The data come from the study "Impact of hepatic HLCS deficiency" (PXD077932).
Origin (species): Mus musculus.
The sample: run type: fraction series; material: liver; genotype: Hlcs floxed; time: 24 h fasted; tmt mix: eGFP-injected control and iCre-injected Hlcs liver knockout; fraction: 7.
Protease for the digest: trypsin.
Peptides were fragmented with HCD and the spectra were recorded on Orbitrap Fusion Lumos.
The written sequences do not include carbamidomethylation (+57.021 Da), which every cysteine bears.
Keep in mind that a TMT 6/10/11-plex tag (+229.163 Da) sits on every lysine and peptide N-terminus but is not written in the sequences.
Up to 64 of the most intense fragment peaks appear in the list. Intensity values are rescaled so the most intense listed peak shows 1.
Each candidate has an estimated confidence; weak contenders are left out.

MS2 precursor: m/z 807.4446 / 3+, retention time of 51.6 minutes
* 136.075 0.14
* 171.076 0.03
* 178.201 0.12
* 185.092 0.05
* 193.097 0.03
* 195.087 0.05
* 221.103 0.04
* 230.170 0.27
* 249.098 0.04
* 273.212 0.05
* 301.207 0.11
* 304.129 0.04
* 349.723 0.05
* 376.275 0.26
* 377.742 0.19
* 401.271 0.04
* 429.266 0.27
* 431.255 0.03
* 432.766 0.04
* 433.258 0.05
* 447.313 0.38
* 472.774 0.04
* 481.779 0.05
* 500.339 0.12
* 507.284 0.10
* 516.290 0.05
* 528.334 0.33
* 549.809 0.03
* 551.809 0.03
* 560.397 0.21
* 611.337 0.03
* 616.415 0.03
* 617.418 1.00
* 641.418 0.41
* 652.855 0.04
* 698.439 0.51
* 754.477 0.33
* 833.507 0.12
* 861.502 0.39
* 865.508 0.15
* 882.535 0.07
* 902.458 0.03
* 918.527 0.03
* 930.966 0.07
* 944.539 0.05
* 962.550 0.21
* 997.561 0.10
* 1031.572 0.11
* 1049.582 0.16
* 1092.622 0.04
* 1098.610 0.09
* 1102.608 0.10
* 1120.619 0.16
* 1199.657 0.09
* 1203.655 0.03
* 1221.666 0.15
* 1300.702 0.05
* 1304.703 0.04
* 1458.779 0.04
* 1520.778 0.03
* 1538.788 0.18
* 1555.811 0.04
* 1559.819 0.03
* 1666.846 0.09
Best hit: AQVLGYTSATTTDQHGLAK, 0.99
Mods: only the fixed ones
Calculated mass: 2419.3113 Da
Mass error: +0.3 ppm
Share of listed intensity explained: 89%
Source protein: Murinoglobulin-2 (Mug2, P28666)
Position in protein: 378-396
Protein's organism: Mus musculus
Order not fixed by the main ion series: none
Identified fragments:
- y1, 376.275
- y2, 447.313
- y3, 560.397
- y4, 617.418
- y5, 754.477
- y5(2+), 377.742
- y6, 882.535
- y7, 997.561
- y8, 1098.610
- y8(2+), 549.809
- y9, 1199.657
- y10, 1300.702
- y12, 1458.779
- y13, 1559.819
- b1, 301.207
- b2, 429.266
- b3, 528.334
- b4, 641.418
- b5, 698.439
- b6, 861.502
- b7, 962.550
- b8, 1049.582
- b9, 1120.619
- b10, 1221.666
- b13, 1538.788
- b14, 1666.846
- b15(2+), 902.458
- b16(2+), 930.966
- y6-NH3, 865.508
- y6-NH3(2+), 433.258
- b7-H2O, 944.539
- b8-H2O, 1031.572
- b9-H2O, 1102.608
- b10-H2O, 1203.655
- b11-H2O, 1304.703
- b13-H2O, 1520.778
- a1, 273.212
- a2, 401.271
- a3, 500.339
- a6, 833.507
- a9, 1092.622
- int(HG), 195.087
- imm. Y, 136.075
- intact tag, 230.170